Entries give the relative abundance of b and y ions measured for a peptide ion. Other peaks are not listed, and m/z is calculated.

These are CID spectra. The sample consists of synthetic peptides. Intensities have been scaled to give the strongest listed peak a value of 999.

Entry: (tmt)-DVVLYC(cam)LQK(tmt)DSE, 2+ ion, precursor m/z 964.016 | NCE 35
345.197	180	b1
444.266	270	b2
543.334	400	b3
656.418	320	b4
707.377	130	y4
789.460	110	b9++
791.921	40	y11++
819.481	190	b5
835.436	90	y5
846.973	999	b10++
890.489	70	b11++
948.520	50	y6
979.512	100	b6
1092.596	80	b7
1108.551	300	y7
1220.655	80	b8
1271.614	380	y8
1384.698	300	y9
1483.766	140	y10
1582.835	80	y11

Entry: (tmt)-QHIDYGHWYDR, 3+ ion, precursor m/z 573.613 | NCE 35
175.119	100	y1
248.147	80	b2++
290.146	40	y2
304.690	30	b3++
358.229	170	b1
362.203	490	b4++
388.677	320	y5++
417.188	100	y6++
443.735	50	b5++
453.209	280	y3
472.245	220	b6++
495.288	470	b2
498.720	999	y7++
540.775	250	b7++
556.233	210	y8++
608.372	110	b3
612.775	100	y9++
633.815	130	b8++
639.289	719	y4
681.305	60	y10++
715.346	70	b9++
723.399	889	b4
772.860	619	b10++
776.347	150	y5
833.369	210	y6
886.462	90	b5
943.484	240	b6
996.432	120	y7
1080.542	20	b7
1111.459	130	y8

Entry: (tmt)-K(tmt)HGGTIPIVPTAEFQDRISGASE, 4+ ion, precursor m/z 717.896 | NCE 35
235.092	40	y2
363.151	20	y4
450.183	30	y5
563.267	10	y6
587.428	30	b1
619.786	10	y11++
631.903	20	b8++
636.377	10	b14+++
679.063	30	b15+++
681.437	170	b9++
754.355	30	y14++
769.439	40	b17+++
807.134	420	b18+++
834.395	10	y8
836.144	410	b19+++
838.530	10	b4
855.151	130	b20+++
878.830	999	b21+++
880.527	40	b13++
907.841	110	b22+++
908.957	60	y17++

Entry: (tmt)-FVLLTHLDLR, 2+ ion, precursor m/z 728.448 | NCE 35
288.203	699	y2
377.239	170	b1
470.795	80	b6++
476.307	210	b2
490.798	20	y8++
516.314	30	y4
527.337	40	b7++
540.332	50	y9++
584.850	270	b8++
589.391	230	b3
641.392	110	b9++
653.373	120	y5
702.475	210	b4
754.421	140	y6
803.523	130	b5
867.505	120	y7
940.582	70	b6
980.589	170	y8
1053.666	40	b7
1079.657	170	y9
1168.693	999	b8
1281.777	50	b9

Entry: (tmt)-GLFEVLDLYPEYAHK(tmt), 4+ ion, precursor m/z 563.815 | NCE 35
374.221	20	y4++
376.276	80	y1
379.536	10	y7+++
400.276	40	b2
417.231	30	y8+++
438.742	10	y5++
455.573	50	y9+++
487.269	310	y6++
493.268	250	y10+++
513.335	30	y2
526.291	150	y11+++
547.344	110	b3
568.801	90	y7++
584.372	20	y3
618.328	60	y13+++
625.343	180	y8++
656.022	20	y14+++
676.387	330	b4
682.856	999	y9++
739.398	460	y10++
747.435	10	y4
775.455	360	b5
788.932	80	y11++
853.454	10	y12++
888.539	20	b6
973.530	10	y6
1003.566	80	b7
1116.650	20	b8

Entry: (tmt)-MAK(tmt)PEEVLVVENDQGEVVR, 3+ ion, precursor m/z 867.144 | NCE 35
344.193	10	y6++
361.211	30	b1
373.256	50	y3
395.257	90	b3++
401.706	10	y7++
432.248	20	b2
443.783	10	b4++
508.304	210	b5++
559.320	90	y5
572.783	420	y10++
622.318	270	y11++
678.859	999	y12++
687.378	340	y6
728.394	919	y13++
777.970	340	b10++
789.506	90	b3
792.915	30	y14++
802.405	80	y7
842.491	370	b11++
886.558	20	b4
899.513	140	b12++
905.963	20	y16++
916.448	240	y8
957.026	460	b13++
1015.601	20	b5
1021.056	80	b14++
1045.491	320	y9
1049.566	40	b15++
1084.592	50	y17++
1114.088	150	b16++
1120.110	10	y18++
1144.559	430	y10
1163.622	90	b17++
1213.156	190	b18++
1243.628	290	y11
1356.712	150	y12
1455.780	40	y13
1554.933	20	b10
1584.823	20	y14
1810.918	50	y16

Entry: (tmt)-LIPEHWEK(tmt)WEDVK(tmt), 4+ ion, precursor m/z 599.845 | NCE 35
343.254	100	b1
376.276	190	y1
410.250	949	b5++
453.250	10	y5++
456.338	320	b2
464.603	10	y7+++
475.344	400	y2
497.962	719	b8+++
503.290	290	b6++
526.629	130	y8+++
559.989	350	b9+++
567.811	230	b7++
572.315	539	y9+++
590.371	310	y3
603.003	50	b10+++
631.879	659	y6++
641.345	619	b11+++
647.681	80	y11+++
674.368	150	b12+++
682.434	699	b4
685.375	30	y12+++
696.400	659	y7++
719.414	200	y4
746.440	200	b8++
789.440	999	y8++
819.493	290	b5
839.479	20	b9++
857.969	90	y9++
904.001	30	b10++
905.493	160	y5
922.491	10	y10++
961.514	30	b11++
971.017	10	y11++

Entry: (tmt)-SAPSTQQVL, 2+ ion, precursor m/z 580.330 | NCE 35
231.170	285	y2
359.229	285	y3
388.239	713	b2
487.287	285	y4
673.372	285	b5
772.420	571	y7
801.430	428	b6
929.489	999	b7

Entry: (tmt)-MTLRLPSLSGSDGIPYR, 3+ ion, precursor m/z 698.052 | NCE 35
361.211	20	b1
366.225	70	b4++
435.235	70	y3
462.258	30	b2
514.810	30	b7++
548.319	10	y4
571.352	20	b8++
575.342	30	b3
576.288	20	y11++
605.341	639	y5
614.868	30	b9++
624.815	20	y12++
643.379	40	b10++
686.895	50	b11++
720.367	20	y6
731.444	10	b4
744.408	999	b12++
759.407	20	y14++
772.919	330	b13++
807.400	30	y7
815.949	160	y15++
829.461	240	b14++
844.528	20	b5
864.421	70	y8
866.473	80	y16++
877.987	50	b15++
951.453	100	y9
959.519	90	b16++
1064.537	20	y10
1151.569	20	y11
1248.622	50	y12
1361.706	10	y13

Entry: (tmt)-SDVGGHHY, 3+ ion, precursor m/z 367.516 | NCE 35
182.081	90	y1
228.603	30	y3++
257.114	80	y4++
285.625	350	y5++
317.202	30	b1
319.140	40	y2
335.159	999	y6++
391.703	10	b6++
432.229	799	b2
456.199	40	y3
460.233	140	b7++
513.220	70	y4
531.298	110	b3
570.242	230	y5
588.319	30	b4
782.399	20	b6